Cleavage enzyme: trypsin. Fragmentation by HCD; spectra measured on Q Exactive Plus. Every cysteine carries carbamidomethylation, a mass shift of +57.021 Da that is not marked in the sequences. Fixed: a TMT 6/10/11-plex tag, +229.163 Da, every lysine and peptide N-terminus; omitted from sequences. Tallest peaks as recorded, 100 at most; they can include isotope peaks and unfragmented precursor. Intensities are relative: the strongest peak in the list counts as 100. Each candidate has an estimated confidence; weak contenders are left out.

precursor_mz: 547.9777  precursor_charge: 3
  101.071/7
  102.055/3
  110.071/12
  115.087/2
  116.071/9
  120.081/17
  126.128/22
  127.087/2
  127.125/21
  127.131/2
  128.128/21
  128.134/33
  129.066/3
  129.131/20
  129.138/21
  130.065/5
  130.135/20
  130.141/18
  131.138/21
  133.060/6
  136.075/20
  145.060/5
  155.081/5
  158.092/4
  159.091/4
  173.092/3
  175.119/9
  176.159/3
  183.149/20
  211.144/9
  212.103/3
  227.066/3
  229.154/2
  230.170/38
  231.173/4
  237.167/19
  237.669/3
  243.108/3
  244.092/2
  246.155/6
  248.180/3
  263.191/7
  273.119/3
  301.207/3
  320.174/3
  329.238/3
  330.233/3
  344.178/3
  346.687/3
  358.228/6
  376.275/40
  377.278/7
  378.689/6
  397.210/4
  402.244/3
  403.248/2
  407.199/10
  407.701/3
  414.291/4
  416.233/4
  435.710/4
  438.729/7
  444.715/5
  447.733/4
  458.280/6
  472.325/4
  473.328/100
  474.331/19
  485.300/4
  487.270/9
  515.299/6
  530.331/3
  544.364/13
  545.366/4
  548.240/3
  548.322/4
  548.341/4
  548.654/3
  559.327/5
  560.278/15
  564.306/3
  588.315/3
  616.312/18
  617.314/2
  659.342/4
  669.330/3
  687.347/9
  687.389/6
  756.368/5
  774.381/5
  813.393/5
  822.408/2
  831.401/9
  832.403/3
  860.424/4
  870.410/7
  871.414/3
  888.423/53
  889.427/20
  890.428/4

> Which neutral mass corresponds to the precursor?
1640.911 Da, obtained as 3 × (m/z − 1.00728).

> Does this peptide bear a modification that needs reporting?
No reportable modification.

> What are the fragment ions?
{"473.33": "y2", "888.42": "b7", "376.28": "y1", "230.17": "tag ion", "128.13": "tag reporter", "126.13": "tag reporter", "127.13": "tag reporter", "128.13": "tag reporter", "131.14": "tag reporter", "129.14": "tag reporter", "889.43": "b7 13C", "129.13": "tag reporter", "183.15": "internal PL-CO", "130.14": "tag reporter", "237.17": "y2 2+", "474.33": "y2 13C", "130.14": "tag reporter", "616.31": "b3", "544.36": "y3", "831.40": "b6", "687.35": "b4", "211.14": "internal PL", "487.27": "b2", "101.07": "Q immonium", "870.41": "b7-H2O", "377.28": "y1 13C", "358.23": "b1", "145.06": "internal SG", "813.39": "b6-H2O", "774.38": "b5", "756.37": "b5-H2O", "155.08": "internal GP", "890.43": "b7 13C2", "545.37": "y3 13C", "860.42": "a7", "231.17": "tag ion 13C", "102.06": "E immonium", "237.67": "y2 2+ 13C", "588.32": "a3", "330.23": "a1", "871.41": "b7-H2O 13C", "273.12": "internal ASGG", "212.10": "internal GGP", "832.40": "b6 13C", "127.09": "internal GP-CO", "617.31": "b3 13C", "127.13": "tag reporter"}

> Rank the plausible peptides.
* QEEASGGPLAPK, 99%